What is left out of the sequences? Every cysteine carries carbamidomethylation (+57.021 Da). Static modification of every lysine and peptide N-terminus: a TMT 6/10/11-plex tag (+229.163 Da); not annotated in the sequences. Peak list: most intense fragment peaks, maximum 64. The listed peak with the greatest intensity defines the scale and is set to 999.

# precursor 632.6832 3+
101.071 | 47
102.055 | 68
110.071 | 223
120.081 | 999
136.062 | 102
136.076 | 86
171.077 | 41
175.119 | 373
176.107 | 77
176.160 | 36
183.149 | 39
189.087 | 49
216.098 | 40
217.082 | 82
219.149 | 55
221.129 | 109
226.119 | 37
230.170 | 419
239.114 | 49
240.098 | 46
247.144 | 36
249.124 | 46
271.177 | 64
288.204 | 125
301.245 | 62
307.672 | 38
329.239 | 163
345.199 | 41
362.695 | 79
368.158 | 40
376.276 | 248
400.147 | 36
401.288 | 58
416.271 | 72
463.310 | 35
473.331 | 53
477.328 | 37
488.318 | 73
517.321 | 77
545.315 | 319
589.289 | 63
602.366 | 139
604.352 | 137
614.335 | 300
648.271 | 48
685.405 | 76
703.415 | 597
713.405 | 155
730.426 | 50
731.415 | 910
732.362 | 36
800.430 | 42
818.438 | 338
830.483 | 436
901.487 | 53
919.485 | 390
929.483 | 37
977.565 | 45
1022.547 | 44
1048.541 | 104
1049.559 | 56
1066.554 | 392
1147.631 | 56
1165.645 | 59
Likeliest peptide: VSESVVFTDTNSILR
Match probability: 99%
Molecular formula: C80[13C]4H139N20[15N]O28; Calculated monoisotopic mass: 1895.0203 Da; Precursor error: +3.9 ppm; Bond coverage: 13 of 14; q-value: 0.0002; Precursor neutral mass: 1895.028 Da
Assigned peaks: 175.119 (y1), 288.204 (y2), 401.288 (y3), 488.318 (y4), 602.366 (y5), 703.415 (y6), 818.438 (y7), 919.485 (y8), 1066.554 (y9), 329.239 (b1), 416.271 (b2), 545.315 (b3), 731.415 (b5), 830.483 (b6), 271.177 (y2-NH3), 685.405 (y6-H2O), 800.430 (y7-H2O), 1048.541 (y9-H2O), 614.335 (b4-H2O), 713.405 (b5-H2O), 301.245 (a1), 517.321 (a3), 189.087 (internal SE-CO), 216.098 (internal TN), 217.082 (internal SE), 219.149 (internal VF-CO), 221.129 (internal FT-CO), 247.144 (internal VF), 249.124 (internal FT), 102.055 (immonium E), 120.081 (immonium F), 230.170 (tag ion)

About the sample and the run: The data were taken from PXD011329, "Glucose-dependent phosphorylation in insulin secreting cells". The sample is from Rattus norvegicus. Sample conditions: strain: INS-1E; material: cell lysate; medium: Krebs-Ringer bicarbonate HEPES buffer; extract: TiO2 phosphopeptide-enriched; multiplexed conditions: high glucose 16.7 mM and low glucose 2.5 mM at 5, 30 and 60 min. Proteolysis: trypsin. Mass spectrometer used: LTQ Orbitrap Elite.